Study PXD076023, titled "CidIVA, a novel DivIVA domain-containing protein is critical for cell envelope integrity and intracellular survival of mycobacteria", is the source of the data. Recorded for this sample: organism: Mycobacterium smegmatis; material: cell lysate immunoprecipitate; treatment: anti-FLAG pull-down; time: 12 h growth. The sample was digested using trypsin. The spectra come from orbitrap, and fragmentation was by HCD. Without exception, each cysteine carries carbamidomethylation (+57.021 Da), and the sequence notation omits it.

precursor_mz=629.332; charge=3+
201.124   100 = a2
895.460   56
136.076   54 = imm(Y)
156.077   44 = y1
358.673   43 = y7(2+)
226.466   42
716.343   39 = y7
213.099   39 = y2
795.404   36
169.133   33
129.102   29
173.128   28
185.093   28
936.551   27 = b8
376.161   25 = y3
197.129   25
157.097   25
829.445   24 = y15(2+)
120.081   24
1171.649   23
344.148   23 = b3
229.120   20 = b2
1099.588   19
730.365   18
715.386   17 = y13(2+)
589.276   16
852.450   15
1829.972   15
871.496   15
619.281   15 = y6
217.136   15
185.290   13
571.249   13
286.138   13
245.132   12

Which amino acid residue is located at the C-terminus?
Histidine, H.

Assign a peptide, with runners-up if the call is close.
DLDLLRPIYAPTAAYGH 0.99

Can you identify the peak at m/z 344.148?
The ion at m/z 344.148 is b3, corresponding to the first 3 residues (DLD), charge 1+.

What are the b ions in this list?
b2, b3 and b8.